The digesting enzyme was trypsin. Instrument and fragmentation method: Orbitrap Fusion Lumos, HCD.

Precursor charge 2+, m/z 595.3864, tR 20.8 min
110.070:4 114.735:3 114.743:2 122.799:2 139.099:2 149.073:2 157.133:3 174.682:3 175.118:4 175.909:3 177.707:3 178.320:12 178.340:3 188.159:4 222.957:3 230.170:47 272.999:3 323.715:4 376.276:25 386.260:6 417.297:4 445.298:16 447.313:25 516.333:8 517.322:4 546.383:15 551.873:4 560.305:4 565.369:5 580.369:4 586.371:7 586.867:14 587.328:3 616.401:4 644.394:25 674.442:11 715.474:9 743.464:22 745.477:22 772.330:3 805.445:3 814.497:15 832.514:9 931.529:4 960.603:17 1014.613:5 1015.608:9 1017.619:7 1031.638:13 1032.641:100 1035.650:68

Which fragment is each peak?
ion	m/z
y1	376.276
y2	447.313
y3	546.383
y4	674.442
y5	745.477
y6^2	551.873
b2	445.298
b3	516.333
b4	644.394
b5	743.464
b6	814.497
a4	616.401
whole tag	230.170

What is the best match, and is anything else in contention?
SK[TMT6plex]AQVAK[TMT6plex]
Est. probability: 0.99
Competing matches: none

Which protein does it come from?
SUMO-activating enzyme subunit 2 (UBA2, Q9UBT2), residues 71 to 77.

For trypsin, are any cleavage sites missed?
Cleavage was missed after K2, for a total of 1.

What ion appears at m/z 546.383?
The peak at m/z 546.383 comes from y3, that is, the last 3 residues (VAK), charge 1+.